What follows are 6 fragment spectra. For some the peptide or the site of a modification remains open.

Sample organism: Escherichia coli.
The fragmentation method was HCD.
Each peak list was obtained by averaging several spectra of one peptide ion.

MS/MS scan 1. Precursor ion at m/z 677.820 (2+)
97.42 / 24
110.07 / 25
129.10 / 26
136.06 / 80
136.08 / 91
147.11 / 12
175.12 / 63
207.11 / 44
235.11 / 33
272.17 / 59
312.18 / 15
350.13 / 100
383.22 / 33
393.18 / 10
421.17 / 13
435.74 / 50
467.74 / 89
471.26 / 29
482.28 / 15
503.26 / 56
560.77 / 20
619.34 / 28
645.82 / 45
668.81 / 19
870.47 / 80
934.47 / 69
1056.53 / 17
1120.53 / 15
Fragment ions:
y1 +R 175.12
y2 +H 312.18
y3 +A 383.22
y4 +V 482.28
y5 +H 619.34
y8 +PAM[Oxidation] 934.47
y8++ 467.74
y9++ +A 503.26
y10 +D 1120.53
y10++ 560.77
b2 +YA 235.11
b3 +D 350.13
b4 +A 421.17
y8-CH4SO 870.47
y8-CH4SO++ 435.74
y9-CH4SO++ 471.26
y10-CH4SO 1056.53
a2 207.11
a4 393.18
precursor-CH4SO++ 645.82
precursor-H2O++ 668.81
imm(H) 110.07
imm(Y) 136.08
Proposed peptides:
1. YADAPAM[Oxidation]HVAHR, 0.99
PTMs: oxidation on M7; Elemental formula: C58H87N19O17S; Theoretical neutral mass: 1353.6248 Da; From protein: Formate-dependent phosphoribosylglycinamide formyltransferase (purT, P33221); Order taken from the database: Y1-A2, P5-M7

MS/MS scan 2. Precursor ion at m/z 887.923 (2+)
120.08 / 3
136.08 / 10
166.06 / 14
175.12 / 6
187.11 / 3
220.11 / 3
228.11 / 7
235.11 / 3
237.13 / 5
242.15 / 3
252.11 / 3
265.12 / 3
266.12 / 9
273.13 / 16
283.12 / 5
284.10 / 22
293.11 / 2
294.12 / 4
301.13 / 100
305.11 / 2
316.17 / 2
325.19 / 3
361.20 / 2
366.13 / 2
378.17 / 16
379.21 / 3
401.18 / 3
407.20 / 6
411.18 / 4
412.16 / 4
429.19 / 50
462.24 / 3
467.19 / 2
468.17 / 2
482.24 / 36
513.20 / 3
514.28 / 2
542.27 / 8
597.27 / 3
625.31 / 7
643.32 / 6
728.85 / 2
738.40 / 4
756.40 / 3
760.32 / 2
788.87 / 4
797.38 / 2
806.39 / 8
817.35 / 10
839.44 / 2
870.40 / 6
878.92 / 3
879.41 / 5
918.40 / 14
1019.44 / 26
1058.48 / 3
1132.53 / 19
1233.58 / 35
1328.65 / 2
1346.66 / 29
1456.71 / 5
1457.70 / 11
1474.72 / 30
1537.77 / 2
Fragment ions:
y1 +R 175.12
y4 +GSY 482.24
y5 +D 597.27
y6 +Y 760.32
y7 +G 817.35
y8 +T 918.40
y9 +T 1019.44
y10 +L 1132.53
y11 +T 1233.58
y12 +L 1346.66
y13 +Q 1474.72
y14++ +H 806.39
b2 +YH 301.13
b3 +Q 429.19
b4 +L 542.27
b5 +T 643.32
b6 +L 756.40
y3-H2O 407.20
y12-H2O 1328.65
y13-H2O 1456.71
y13-NH3 1457.70
y13-H2O++ 728.85
y14-H2O++ 797.38
b2-H2O 283.12
b3-H2O 411.18
b3-NH3 412.16
b5-H2O 625.31
b6-H2O 738.40
b7-H2O 839.44
a2 273.13
a4 514.28
precursor-H2O++ 878.92
precursor-NH3++ 879.41
int(QL) 242.15
int(HQ) 266.12
int(HQL) 379.21
imm(Y) 136.08
Proposed peptides:
1. YHQLTLTTGYDGSYR, 0.99
PTMs: none; Elemental formula: C79H115N21O26; Theoretical neutral mass: 1773.8322 Da; From protein: Stationary phase-inducible protein CsiE (csiE, P54901); Order taken from the database: G12-Y14

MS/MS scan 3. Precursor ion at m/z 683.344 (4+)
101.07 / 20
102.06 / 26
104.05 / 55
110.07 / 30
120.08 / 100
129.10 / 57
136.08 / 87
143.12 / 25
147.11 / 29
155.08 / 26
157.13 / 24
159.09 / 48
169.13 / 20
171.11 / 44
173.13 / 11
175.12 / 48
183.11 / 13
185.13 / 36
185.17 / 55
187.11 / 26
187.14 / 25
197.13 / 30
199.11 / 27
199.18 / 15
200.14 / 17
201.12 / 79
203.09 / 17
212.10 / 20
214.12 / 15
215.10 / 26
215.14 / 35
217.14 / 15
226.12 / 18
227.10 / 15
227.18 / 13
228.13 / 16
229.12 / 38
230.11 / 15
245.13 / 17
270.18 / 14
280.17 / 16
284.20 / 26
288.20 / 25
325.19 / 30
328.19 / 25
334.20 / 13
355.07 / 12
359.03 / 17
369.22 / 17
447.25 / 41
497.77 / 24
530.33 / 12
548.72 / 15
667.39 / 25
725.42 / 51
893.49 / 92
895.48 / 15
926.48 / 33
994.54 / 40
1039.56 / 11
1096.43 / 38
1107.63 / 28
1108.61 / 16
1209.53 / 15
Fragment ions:
y1 +R 175.12
y2 +L 288.20
y4 +LE 530.33
y5 +H 667.39
y5++ 334.20
y7 +PE 893.49
y7++ 447.25
y8 +T 994.54
y8++ 497.77
y9 +L 1107.63
b9 1096.43
b9++ 548.72
b10 +L 1209.53
int(ALV) 284.20
imm(E) 102.06
imm(M) 104.05
imm(H) 110.07
imm(W) 159.09
y9 isotope 1108.61
Proposed peptides:
1. WGLEHDEDNLMALVLTPEHLELR, 0.90
PTMs: none; Elemental formula: C121H188N32O38S; Theoretical neutral mass: 2729.3483 Da; From protein: Ribosomal RNA small subunit methyltransferase J (rsmJ, P68567); Order taken from the database: W1-N9, M11-V14, P17-E18, L20-E21

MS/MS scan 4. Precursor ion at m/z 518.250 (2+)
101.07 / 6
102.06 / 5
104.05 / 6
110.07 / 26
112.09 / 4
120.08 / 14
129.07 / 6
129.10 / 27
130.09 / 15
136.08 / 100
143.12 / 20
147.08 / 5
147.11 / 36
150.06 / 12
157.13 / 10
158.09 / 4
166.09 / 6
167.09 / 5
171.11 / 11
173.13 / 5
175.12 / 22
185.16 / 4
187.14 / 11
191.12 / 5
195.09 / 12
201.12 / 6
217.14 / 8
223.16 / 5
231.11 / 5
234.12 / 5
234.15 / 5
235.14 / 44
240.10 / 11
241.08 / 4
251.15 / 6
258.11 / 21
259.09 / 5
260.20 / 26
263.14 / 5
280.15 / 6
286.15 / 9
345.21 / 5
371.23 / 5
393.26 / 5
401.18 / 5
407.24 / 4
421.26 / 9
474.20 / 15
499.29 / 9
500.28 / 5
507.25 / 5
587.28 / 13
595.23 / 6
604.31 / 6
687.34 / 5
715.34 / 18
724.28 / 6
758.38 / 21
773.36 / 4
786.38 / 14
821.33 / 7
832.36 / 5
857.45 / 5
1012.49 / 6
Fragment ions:
y7 773.36
b2 +YV 263.14
a2 235.14
int(VIGH) 407.24
int(IGHL) 421.26
imm(H) 110.07
imm(Y) 136.08
Proposed peptides:
1. YVIGHLC[Carbamidomethyl]SS, 0.60

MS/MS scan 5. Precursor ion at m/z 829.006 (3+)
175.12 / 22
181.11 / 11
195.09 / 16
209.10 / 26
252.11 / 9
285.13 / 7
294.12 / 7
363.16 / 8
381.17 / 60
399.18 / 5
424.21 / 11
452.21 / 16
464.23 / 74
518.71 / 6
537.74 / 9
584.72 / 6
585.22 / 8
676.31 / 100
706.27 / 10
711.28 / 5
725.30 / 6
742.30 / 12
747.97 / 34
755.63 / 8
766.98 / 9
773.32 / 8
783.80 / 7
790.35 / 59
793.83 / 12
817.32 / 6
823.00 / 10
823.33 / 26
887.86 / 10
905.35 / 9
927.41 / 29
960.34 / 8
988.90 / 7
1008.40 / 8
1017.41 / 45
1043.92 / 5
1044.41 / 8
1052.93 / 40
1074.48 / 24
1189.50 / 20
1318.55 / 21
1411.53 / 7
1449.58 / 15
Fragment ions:
y1 +R 175.12
y4 +GTM 464.23
y6 +PD 676.31
y7 +N 790.35
y8 +H 927.41
y9 +F 1074.48
y9++ 537.74
y10 +D 1189.50
y11 +E 1318.55
y12 +M 1449.58
y12++ 725.30
y13++ +H 793.83
y15++ +ST 887.86
y17++ +SD 988.90
y18++ +G 1017.41
y19++ +A 1052.93
y20+++ +H 747.97
y21+++ +G 766.98
b3 +WGH 381.17
b4 +A 452.21
b7 +GSD 711.28
b10++ +STH 518.71
b13 +MED 1411.53
b13++ 706.27
b16++ +FHN 905.35
y7-NH3 773.32
y18-H2O++ 1008.40
y19-H2O++ 1043.92
y19-NH3++ 1044.41
b3-H2O 363.16
a4 424.21
precursor-H2O+++ 823.00
precursor-NH3+++ 823.33
int(HA-CO) 181.11
int(GH) 195.09
int(HA) 209.10
int(HN) 252.11
int(FH) 285.13
int(FHN) 399.18
Proposed peptides:
1. WGHAGSDSTHMEDFHNPDGTMR, 0.99
PTMs: none; Elemental formula: C103H145N33O36S2; Theoretical neutral mass: 2483.9971 Da; From protein: Thiosulfate sulfurtransferase YnjE (ynjE, P78067); Order taken from the database: S6-D7, S8-T9, P17-D18, G19-M21

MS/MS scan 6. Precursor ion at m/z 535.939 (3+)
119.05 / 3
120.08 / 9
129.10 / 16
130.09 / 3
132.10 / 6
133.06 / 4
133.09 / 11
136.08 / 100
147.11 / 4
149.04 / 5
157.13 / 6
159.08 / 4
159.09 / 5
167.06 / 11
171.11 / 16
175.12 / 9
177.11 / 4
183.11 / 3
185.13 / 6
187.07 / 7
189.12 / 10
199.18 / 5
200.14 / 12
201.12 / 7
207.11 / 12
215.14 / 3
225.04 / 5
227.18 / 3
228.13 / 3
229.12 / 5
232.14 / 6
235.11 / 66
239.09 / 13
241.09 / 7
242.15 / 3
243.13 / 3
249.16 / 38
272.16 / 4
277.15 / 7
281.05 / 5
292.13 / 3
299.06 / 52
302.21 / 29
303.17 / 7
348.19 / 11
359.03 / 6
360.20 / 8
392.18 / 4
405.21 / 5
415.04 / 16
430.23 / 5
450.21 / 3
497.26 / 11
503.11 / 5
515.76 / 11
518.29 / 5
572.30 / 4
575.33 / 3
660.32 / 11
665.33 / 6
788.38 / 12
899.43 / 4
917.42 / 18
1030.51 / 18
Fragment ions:
y1 +R 175.12
y2 +G 232.14
y3 +Q 360.20
y4 +H 497.26
y5 +Y 660.32
y6 +Q 788.38
y7 +E 917.42
y8 +L 1030.51
y8++ 515.76
y9++ +I 572.30
y11++ +DA 665.33
b2 +YL 277.15
b3 +D 392.18
y7-H2O++ 450.21
a2 249.16
imm(Y) 136.08
Proposed peptides:
1. YLDAILEQYHQGR, 0.99
PTMs: none; Elemental formula: C72H108N20O22; Theoretical neutral mass: 1604.7947 Da; From protein: Inner membrane protein YccS (yccS, P75870); Order taken from the database: Y1-L2